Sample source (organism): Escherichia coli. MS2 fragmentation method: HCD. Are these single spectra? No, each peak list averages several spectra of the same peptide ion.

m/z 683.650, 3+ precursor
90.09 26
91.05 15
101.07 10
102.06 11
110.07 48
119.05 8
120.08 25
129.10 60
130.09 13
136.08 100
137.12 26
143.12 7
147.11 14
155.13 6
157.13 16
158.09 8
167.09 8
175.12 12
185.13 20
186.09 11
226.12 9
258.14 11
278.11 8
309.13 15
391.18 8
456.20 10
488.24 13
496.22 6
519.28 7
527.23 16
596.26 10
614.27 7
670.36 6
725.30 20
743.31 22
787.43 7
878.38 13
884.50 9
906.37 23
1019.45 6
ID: NH(+57.02)FASEYIYNAYKDEK (70%); or (+57.02)-NHFASEYIYNAYKDEK (25%)
These differ only in where the modification sits.
Fragment assignments for the first candidate:
90.09 26 none
91.05 15 none
101.07 10 none
102.06 11 Imm-E
110.07 48 Imm-H
119.05 8 none
120.08 25 Imm-F
129.10 60 y1-H2O
130.09 13 y1-NH3
136.08 100 Imm-Y
137.12 26 none
143.12 7 none
147.11 14 y1
155.13 6 none
157.13 16 none
158.09 8 internal-NA-CO
167.09 8 none
175.12 12 none
185.13 20 none
186.09 11 internal-NA
226.12 9 none
258.14 11 y2-H2O
278.11 8 internal-YN
309.13 15 b2
391.18 8 y3
456.20 10 b3
488.24 13 none
496.22 6 none
519.28 7 y4
527.23 16 b4
596.26 10 b5-H2O
614.27 7 b5
670.36 6 none
725.30 20 b6-H2O
743.31 22 b6
787.43 7 none
878.38 13 a7
884.50 9 none
906.37 23 b7
1019.45 6 b8